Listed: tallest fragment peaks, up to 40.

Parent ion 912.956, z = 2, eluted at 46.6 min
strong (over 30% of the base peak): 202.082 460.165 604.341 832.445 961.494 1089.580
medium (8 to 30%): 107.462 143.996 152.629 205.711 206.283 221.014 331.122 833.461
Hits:
#1 NSEELYKEIDGVATTR, probability 0.90
PTMs: none
Cleavages seen: 7 of 15
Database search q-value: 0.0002
Protein match: Receptor-type tyrosine-protein phosphatase delta (PTPRD, P23468)
Position in protein: 362-377
Organism: Homo sapiens
Peak labels: 604.341 -> y6, 832.445 -> y8, 961.494 -> y9, 1089.580 -> y10, 202.082 -> b2, 331.122 -> b3, 460.165 -> b4

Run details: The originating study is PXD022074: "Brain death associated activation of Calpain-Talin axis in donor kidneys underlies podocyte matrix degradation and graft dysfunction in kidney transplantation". Species: Homo sapiens. Sample conditions: run type: fraction series; material: kidney cortex biopsy, pooled; fraction: gel slice 06. The proteins underwent trypsin digestion. Source instrument: Q Exactive HF.